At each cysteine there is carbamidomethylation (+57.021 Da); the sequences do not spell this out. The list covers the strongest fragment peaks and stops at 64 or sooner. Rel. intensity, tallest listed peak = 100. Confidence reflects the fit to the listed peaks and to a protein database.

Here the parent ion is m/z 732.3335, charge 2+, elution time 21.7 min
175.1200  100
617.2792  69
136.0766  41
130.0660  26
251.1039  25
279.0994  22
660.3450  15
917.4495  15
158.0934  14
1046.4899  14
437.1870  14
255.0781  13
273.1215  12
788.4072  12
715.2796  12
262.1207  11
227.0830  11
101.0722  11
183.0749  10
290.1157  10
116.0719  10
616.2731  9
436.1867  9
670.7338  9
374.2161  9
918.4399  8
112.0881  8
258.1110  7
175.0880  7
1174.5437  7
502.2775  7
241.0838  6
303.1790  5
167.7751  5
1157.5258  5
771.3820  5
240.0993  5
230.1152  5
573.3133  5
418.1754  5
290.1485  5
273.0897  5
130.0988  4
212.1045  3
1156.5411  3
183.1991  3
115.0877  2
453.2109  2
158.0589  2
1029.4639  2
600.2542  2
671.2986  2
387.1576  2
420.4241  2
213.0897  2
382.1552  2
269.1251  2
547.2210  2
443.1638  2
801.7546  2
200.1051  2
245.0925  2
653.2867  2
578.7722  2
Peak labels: 101.0722 Imm-Q, 112.0881 Imm-R-NH3, 158.0934 y1-NH3, 175.1200 y1, 262.1207 a2, 290.1157 b2, 303.1790 y2, 374.2161 y3, 418.1754 b3, 502.2775 y4, 547.2210 b4, 573.3133 y5, 578.7722 y10-H2O++, 660.3450 y6, 771.3820 y7-NH3, 788.4072 y7, 917.4495 y8, 1029.4639 y9-NH3, 1046.4899 y9, 1156.5411 y10-H2O, 1157.5258 y10-NH3, 1174.5437 y10
Best match: SW(+15.99)QEEQSAQAQR 75%; something else 25%
Observed mass: 1462.652 Da

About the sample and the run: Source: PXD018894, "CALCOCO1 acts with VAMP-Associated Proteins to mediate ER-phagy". The sample was obtained from Homo sapiens. Sample details: strain: Flp-In T-REx HEK293; material: cell lysate; genotype: stable expression of EGFP-CALCOCO1; treatment: bait: EGFP-CALCOCO1; extract: GFP immunoprecipitate. Protease used: trypsin. The spectra come from Q Exactive, and fragmentation was by HCD.